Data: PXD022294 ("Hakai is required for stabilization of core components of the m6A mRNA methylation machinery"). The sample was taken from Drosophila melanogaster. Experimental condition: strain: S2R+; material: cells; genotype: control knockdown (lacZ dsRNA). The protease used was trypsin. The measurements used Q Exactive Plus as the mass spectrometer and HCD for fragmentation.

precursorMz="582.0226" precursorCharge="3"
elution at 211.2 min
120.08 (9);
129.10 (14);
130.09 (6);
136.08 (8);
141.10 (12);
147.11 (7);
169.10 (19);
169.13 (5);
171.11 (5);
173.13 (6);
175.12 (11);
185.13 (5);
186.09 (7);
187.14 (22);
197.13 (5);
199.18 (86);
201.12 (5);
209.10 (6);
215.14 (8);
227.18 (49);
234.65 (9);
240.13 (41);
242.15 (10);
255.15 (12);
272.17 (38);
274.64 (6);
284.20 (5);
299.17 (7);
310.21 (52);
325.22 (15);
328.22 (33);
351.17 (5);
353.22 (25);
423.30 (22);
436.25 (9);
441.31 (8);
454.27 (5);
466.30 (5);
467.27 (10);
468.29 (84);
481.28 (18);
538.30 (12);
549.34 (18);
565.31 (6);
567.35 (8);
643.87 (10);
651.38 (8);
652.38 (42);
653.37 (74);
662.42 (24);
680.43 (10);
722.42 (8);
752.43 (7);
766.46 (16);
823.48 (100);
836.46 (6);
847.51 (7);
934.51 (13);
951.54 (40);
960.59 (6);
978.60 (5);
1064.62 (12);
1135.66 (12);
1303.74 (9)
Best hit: IITIPAALQGLANPVPR (prob. 99%)
Mods: none | Chemical formula: C80H138N22O21 | Backbone bonds with an ion: 12 of 16 | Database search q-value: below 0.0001 | Order taken from the database: P5-A6, A12-N13, P14-V15
Ions assigned: 823.48 y8, 199.18 a2, 468.29 y4, 653.37 y6, 310.21 b3-H2O, 227.18 b2, 652.38 y13++, 240.13 PAA internal, 951.54 y9, 272.17 y2, 328.22 b3, 353.22 IPAA internal, 662.42 b7-H2O, 423.30 b4-H2O, 187.14 IT-CO internal, 169.10 PA internal, 481.28 PAALQ internal, 766.46 y7, 934.51 y9-NH3, 538.30 PAALQG internal, 1135.66 y11, 1064.62 y10, 141.10 PA-CO internal, 255.15 y2-NH3, 175.12 y1, 242.15 LQ internal, 680.43 b7, 643.87 y13-NH3++, 234.65 y4++, 1303.74 y13, 215.14 IT internal, 441.31 b4, 186.09 QG internal, 299.17 LQG internal, 960.59 b10-H2O, 565.31 y5-NH3, 197.13 PV internal, 978.60 b10, 171.11 GL internal, 169.13 PV-CO internal, 185.13 AL internal